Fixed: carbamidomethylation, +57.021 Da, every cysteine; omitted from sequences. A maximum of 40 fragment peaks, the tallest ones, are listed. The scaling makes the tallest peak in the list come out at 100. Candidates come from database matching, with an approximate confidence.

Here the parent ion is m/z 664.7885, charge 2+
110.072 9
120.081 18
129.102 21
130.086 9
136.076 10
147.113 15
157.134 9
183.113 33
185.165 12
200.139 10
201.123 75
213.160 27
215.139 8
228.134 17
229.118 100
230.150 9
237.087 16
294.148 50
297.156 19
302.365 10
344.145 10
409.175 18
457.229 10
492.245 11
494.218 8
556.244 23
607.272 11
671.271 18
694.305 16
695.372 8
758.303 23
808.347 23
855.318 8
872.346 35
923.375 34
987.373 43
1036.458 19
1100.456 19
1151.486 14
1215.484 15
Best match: LDIDNSDFDM(+15.99)K (uncertain); else LDLDNSDFDM(+15.99)K (uncertain)
Fragment assignments (top candidate): {"imm(F)": 120.08, "y1-H2O": 129.10, "y1-NH3": 130.09, "y1": 147.11, "a2": 201.12, "b2": 229.12, "y2-CH4SO": 230.15, "y2": 294.15, "int DID": 344.15, "y3": 409.18, "b4": 457.23, "y4-CH4SO": 492.25, "y4": 556.24, "y5-CH4SO": 607.27, "y5": 671.27, "y6-CH4SO": 694.31, "y6": 758.30, "y7-CH4SO": 808.35, "y7-NH3": 855.32, "y7": 872.35, "y8-CH4SO": 923.38, "y8": 987.37, "y9-CH4SO": 1036.46, "y9": 1100.46, "y10-CH4SO": 1151.49, "y10": 1215.48}

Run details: Source species: Legionella pneumophila. The proteins had been digested by trypsin. For these measurements the instrument was Q Exactive and fragmentation was done by HCD.